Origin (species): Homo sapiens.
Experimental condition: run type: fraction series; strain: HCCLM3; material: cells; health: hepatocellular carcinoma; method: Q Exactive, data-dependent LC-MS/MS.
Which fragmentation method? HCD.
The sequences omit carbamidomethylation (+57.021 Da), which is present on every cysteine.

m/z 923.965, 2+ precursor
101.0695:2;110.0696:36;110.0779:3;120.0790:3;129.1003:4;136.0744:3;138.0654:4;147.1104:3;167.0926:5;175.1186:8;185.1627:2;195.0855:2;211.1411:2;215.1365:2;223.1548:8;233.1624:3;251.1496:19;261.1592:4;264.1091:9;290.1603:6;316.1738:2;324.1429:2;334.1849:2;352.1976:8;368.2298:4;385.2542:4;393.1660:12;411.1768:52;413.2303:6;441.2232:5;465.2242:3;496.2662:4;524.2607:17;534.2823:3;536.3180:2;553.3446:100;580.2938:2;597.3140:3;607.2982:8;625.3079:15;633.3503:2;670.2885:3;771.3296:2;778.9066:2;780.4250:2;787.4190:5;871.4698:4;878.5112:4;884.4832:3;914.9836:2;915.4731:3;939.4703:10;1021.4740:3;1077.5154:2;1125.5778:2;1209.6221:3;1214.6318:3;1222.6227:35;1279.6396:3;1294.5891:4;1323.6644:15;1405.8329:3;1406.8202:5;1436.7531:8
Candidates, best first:
1. SWHLTPSCPLDPAPLR (99%)
Explained intensity: 74% | Cleavages seen: 8 of 15 | Protein's organism: Homo sapiens
Peak identities: 175.1186 = y1; 385.2542 = y3; 553.3446 = y5; 878.5112 = y8; 1125.5778 = y10; 1222.6227 = y11; 1323.6644 = y12; 1436.7531 = y13; 411.1768 = b3; 524.2607 = b4; 625.3079 = b5; 1294.5891 = b11; 368.2298 = y3-NH3; 536.3180 = y5-NH3; 393.1660 = b3-H2O; 607.2982 = b5-H2O; 496.2662 = a4; 597.3140 = a5; 215.1365 = internal LT; 223.1548 = internal HL-CO; 251.1496 = internal HL; 324.1429 = internal WH; 334.1849 = internal HLT-H2O; 352.1976 = internal HLT; 670.2885 = internal PSCPLD; 110.0696 = imm(H)
Another precursor seems to contribute: PLWHVFKPPPALECR, 2+, precursor 923.99. Ions: 534.2823 = b4; 633.3503 = b5; 939.4703 = y8; 1214.6318 = y10